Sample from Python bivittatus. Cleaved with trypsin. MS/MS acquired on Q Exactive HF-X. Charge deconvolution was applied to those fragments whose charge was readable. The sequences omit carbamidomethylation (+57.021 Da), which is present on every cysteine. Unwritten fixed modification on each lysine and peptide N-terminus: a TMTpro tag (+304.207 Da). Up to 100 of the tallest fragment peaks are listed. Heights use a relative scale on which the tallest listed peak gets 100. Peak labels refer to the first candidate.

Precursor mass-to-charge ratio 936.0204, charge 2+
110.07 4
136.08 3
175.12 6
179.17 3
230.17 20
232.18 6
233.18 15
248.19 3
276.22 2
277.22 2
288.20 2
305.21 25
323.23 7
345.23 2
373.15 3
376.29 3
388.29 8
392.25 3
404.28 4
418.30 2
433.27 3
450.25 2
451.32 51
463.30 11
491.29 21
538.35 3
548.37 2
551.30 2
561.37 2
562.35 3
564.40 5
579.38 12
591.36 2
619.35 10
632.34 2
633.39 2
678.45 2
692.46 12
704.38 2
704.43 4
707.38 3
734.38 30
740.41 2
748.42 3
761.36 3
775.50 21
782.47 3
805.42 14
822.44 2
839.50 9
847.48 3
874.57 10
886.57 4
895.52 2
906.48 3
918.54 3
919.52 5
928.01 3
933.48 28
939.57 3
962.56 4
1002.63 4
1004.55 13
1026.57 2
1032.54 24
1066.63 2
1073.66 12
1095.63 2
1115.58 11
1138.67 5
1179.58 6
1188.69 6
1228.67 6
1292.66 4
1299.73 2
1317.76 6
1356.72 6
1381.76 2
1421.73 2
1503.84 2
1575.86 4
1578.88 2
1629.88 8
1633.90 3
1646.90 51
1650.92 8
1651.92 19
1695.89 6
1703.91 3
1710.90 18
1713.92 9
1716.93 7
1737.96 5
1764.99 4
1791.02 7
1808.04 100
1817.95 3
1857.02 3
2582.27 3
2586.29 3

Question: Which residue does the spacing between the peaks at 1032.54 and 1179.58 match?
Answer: The match is methionine (M) with oxidation: gap 147.04, residue mass 147.04.

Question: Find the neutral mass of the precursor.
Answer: The neutral mass is 1870.026 Da, from (m/z − 1.00728) × 2.

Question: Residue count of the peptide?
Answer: 10 residues.

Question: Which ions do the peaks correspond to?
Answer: 451.32 -> y1 +K; 579.38 -> y2 +Q; 692.46 -> y3 +L; 839.50 -> y4 +M[Oxidation]; 1066.63 -> y6 +QV; 491.29 -> b1 +W; 619.35 -> b2 +Q; 734.38 -> b3 +D; 805.42 -> b4 +A; 933.48 -> b5 +Q; 1032.54 -> b6 +V; 1179.58 -> b7 +M[Oxidation]; 1292.66 -> b8 +L; 561.37 -> y2-H2O; 562.35 -> y2-NH3; 775.50 -> y4-CH4SO; 874.57 -> y5-CH4SO; 1002.63 -> y6-CH4SO; 1073.66 -> y7-CH4SO; 1188.69 -> y8-CH4SO; 1115.58 -> b7-CH4SO; 1228.67 -> b8-CH4SO; 1356.72 -> b9-CH4SO; 463.30 -> a1; 591.36 -> a2; 1004.55 -> a6; 305.21 -> tag ion

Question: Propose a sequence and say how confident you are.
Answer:
#1 WQDAQVM[Oxidation]LQK [0.99]

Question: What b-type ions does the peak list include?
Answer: b1, b2, b3, b4, b5, b6, b7 and b8.

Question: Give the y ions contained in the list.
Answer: y1, y2, y3, y4 and y6.